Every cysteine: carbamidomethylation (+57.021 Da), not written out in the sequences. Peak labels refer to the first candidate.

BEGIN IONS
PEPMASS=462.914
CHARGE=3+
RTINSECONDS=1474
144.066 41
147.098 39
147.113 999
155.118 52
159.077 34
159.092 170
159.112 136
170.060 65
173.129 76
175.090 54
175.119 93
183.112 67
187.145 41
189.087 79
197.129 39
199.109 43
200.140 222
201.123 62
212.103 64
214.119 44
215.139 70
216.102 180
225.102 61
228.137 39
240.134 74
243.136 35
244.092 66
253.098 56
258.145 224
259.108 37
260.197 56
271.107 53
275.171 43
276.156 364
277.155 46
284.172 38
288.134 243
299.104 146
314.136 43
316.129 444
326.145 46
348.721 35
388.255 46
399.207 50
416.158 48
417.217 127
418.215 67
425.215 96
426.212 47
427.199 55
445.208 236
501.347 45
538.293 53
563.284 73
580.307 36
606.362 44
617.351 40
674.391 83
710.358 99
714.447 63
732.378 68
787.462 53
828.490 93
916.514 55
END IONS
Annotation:
m/z 175.119: y1 +R
m/z 674.391: y5
m/z 787.462: y6 +I
m/z 916.514: y7 +E
m/z 580.307: y9++ +NE
m/z 228.137: b2 +NI
m/z 200.140: a2
Leading candidate: NINEEIEELKR
Estimated confidence: probable, 90%
Calculated mass: 1385.7151 Da | Explained intensity: 9% | Cleavages seen: 5 of 10 | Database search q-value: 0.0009 | Measured neutral mass: 1385.720 Da

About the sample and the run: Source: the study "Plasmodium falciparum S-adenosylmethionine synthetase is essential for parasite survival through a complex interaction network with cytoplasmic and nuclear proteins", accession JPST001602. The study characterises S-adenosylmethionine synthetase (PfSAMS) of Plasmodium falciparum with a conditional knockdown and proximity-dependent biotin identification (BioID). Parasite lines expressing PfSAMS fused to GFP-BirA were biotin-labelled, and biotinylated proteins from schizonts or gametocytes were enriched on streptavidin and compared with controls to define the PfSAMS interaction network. Biotin labelling (50 µM); streptavidin bead enrichment; SP3 tryptic digestion; nanoLC on HSS-T3 C18 with a 40-min gradient; Orbitrap Exploris 480 positive-mode DDA Top10; label-free quantification in MaxQuant; three technical replicates. Conditions of this sample: organism: Plasmodium falciparum; strain: NF54; extract: streptavidin pull-down of biotinylated proteins; method: nanoLC-MS/MS Orbitrap Exploris 480 DDA positive mode. Peptides were generated by digestion with trypsin. For these spectra the fragmentation method was HCD.